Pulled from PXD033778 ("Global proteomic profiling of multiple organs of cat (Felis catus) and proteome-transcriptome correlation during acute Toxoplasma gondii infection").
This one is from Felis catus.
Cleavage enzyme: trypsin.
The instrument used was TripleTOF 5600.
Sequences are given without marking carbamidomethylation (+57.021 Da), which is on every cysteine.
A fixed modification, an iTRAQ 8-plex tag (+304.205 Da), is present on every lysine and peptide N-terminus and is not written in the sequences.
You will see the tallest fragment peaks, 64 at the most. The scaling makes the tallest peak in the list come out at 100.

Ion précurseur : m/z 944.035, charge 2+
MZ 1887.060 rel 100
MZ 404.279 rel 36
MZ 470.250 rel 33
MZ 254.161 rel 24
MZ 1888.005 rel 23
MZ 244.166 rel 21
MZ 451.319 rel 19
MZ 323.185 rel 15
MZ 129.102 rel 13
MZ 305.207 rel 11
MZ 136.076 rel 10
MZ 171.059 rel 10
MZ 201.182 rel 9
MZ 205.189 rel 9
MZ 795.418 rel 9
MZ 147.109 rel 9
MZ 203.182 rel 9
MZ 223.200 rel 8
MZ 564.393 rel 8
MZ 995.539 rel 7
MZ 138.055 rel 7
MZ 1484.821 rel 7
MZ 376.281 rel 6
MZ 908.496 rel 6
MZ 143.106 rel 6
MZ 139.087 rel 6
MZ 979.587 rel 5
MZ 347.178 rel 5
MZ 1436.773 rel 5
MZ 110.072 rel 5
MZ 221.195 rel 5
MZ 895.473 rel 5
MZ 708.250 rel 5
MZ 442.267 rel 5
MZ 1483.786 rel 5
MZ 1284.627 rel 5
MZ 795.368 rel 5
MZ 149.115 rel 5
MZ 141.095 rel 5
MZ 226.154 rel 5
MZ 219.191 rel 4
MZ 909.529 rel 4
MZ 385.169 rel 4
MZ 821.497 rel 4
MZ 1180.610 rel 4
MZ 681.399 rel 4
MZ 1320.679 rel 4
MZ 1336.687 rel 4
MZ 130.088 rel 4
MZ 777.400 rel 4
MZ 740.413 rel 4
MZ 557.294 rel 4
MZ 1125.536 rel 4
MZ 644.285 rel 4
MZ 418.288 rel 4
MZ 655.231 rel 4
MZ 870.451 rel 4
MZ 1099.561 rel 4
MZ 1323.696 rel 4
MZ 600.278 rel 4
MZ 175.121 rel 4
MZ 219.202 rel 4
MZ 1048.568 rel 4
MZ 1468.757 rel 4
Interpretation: VFEDLSAQELK
Estimated confidence: 0.99
Mods: only the fixed ones; Cleavages seen: 7 of 10; Protein match: Amine oxidase (AOC1, A0ABI7XRB1); Position in protein: 37-47; Taxon: Felis catus; Observed mass: 1886.055 Da; Stretches of unproven order: F2-D4, Q8-E9
Peak identities:
MZ 1887.060 rel 100 assignment p
MZ 404.279 rel 36 assignment b1
MZ 470.250 rel 33 assignment unknown
MZ 254.161 rel 24 assignment unknown
MZ 1888.005 rel 23 assignment unknown
MZ 244.166 rel 21 assignment unknown
MZ 451.319 rel 19 assignment y1
MZ 323.185 rel 15 assignment unknown
MZ 129.102 rel 13 assignment unknown
MZ 305.207 rel 11 assignment unknown
MZ 136.076 rel 10 assignment unknown
MZ 171.059 rel 10 assignment unknown
MZ 201.182 rel 9 assignment unknown
MZ 205.189 rel 9 assignment unknown
MZ 795.418 rel 9 assignment b4
MZ 147.109 rel 9 assignment unknown
MZ 203.182 rel 9 assignment unknown
MZ 223.200 rel 8 assignment unknown
MZ 564.393 rel 8 assignment y2
MZ 995.539 rel 7 assignment b6
MZ 138.055 rel 7 assignment unknown
MZ 1484.821 rel 7 assignment unknown
MZ 376.281 rel 6 assignment a1
MZ 908.496 rel 6 assignment b5
MZ 143.106 rel 6 assignment unknown
MZ 139.087 rel 6 assignment unknown
MZ 979.587 rel 5 assignment y6
MZ 347.178 rel 5 assignment unknown
MZ 1436.773 rel 5 assignment b10
MZ 110.072 rel 5 assignment unknown
MZ 221.195 rel 5 assignment unknown
MZ 895.473 rel 5 assignment unknown
MZ 708.250 rel 5 assignment unknown
MZ 442.267 rel 5 assignment unknown
MZ 1483.786 rel 5 assignment y10
MZ 1284.627 rel 5 assignment unknown
MZ 795.368 rel 5 assignment unknown
MZ 149.115 rel 5 assignment unknown
MZ 141.095 rel 5 assignment unknown
MZ 226.154 rel 5 assignment unknown
MZ 219.191 rel 4 assignment unknown
MZ 909.529 rel 4 assignment unknown
MZ 385.169 rel 4 assignment unknown
MZ 821.497 rel 4 assignment y4
MZ 1180.610 rel 4 assignment unknown
MZ 681.399 rel 4 assignment unknown
MZ 1320.679 rel 4 assignment unknown
MZ 1336.687 rel 4 assignment unknown
MZ 130.088 rel 4 assignment unknown
MZ 777.400 rel 4 assignment b4-H2O
MZ 740.413 rel 4 assignment unknown
MZ 557.294 rel 4 assignment unknown
MZ 1125.536 rel 4 assignment unknown
MZ 644.285 rel 4 assignment unknown
MZ 418.288 rel 4 assignment unknown
MZ 655.231 rel 4 assignment unknown
MZ 870.451 rel 4 assignment unknown
MZ 1099.561 rel 4 assignment unknown
MZ 1323.696 rel 4 assignment b9
MZ 600.278 rel 4 assignment unknown
MZ 175.121 rel 4 assignment unknown
MZ 219.202 rel 4 assignment unknown
MZ 1048.568 rel 4 assignment b7-H2O
MZ 1468.757 rel 4 assignment unknown